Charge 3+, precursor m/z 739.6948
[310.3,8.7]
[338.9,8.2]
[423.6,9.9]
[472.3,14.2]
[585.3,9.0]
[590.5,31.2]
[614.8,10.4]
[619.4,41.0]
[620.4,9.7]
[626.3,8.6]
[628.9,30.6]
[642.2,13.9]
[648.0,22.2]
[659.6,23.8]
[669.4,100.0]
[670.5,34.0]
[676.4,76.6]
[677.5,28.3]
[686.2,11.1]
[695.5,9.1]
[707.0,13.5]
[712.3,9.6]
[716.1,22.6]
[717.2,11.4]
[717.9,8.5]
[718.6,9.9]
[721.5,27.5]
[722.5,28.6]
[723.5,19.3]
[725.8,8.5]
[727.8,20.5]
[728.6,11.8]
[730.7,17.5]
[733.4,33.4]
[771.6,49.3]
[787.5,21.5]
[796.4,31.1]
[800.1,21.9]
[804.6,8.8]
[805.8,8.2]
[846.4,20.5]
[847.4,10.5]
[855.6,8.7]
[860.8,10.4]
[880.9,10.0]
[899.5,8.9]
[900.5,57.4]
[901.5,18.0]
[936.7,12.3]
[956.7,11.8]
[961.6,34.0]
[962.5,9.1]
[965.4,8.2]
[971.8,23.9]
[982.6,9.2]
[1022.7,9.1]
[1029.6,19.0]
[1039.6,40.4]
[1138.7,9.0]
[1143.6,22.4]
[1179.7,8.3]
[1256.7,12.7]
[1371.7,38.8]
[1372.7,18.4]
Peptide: AGVTEEEAIENIDIGGPSM[+15.9949]LR (almost certain, 99%)
Calculated mass: 2216.0631 Da; Intensity explained: 50%; Observed mass: 2216.063 Da; Order not shown by the fragments: A1-A8, P17-M19, L20-R21
Fragment matches: 310.3 y5^2, 338.9 y6^2, 619.4 y5, 620.4 y5 M+1, 628.9 b12^2, 659.6 y12^2, 676.4 y6, 677.5 y6 M+1, 707.0 y13-H2O^2, 716.1 y13^2, 733.4 y7, 771.6 b15^2, 787.5 b8, 800.1 b16^2, 846.4 y8, 847.4 y8 M+1, 900.5 b9, 901.5 b9 M+1, 961.6 y9, 962.5 y9 M+1, 965.4 b19^2, 1029.6 b10, 1143.6 b11, 1256.7 b12, 1371.7 b13, 1372.7 b13 M+1

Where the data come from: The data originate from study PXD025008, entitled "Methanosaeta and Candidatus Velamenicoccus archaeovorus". The sample: run type: fraction series; organism: Methanosaeta and Candidatus Velamenicoccus archaeovorus (enrichment culture); material: cells; medium: methanogenic medium with limonene as carbon source; extract: 10 000 S pellet (10kS cells); fraction: gel slice 01. Proteins were cut into peptides with trypsin. Instrument used: LTQ Orbitrap Velos. Fragmentation used: CID. Fragment masses are of low resolution, good to about 0.5 m/z.